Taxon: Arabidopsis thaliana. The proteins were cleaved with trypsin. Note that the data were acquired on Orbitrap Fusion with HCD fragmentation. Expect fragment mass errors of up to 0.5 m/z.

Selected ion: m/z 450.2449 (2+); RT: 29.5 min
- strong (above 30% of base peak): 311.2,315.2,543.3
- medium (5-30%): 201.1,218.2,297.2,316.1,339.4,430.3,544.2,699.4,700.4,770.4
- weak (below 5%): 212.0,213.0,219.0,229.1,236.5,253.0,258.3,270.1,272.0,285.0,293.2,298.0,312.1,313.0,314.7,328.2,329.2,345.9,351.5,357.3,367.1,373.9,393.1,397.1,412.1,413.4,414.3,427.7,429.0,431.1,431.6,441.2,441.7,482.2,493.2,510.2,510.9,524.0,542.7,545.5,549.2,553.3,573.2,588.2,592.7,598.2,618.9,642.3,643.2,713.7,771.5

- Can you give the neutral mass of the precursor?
  The calculation (m/z − 1.00728) × 2 returns 898.475 Da.

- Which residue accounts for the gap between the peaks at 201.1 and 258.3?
  The observed gap, 57.2, agrees with the residue mass of glycine (G), 57.0.

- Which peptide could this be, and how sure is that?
  EAGVIDPAK
Estimated confidence: 99%

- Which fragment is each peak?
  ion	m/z
y3	315.2
y5	543.3
y4	430.3
y7	699.4
y5 M+1	544.2
y2	218.2
b2	201.1
y3-H2O	297.2
y8	770.4
b3	258.3
a4	329.2
y4-H2O	412.1
y6	642.3
y4 M+1	431.1
y8 M+1	771.5
y6 M+1	643.2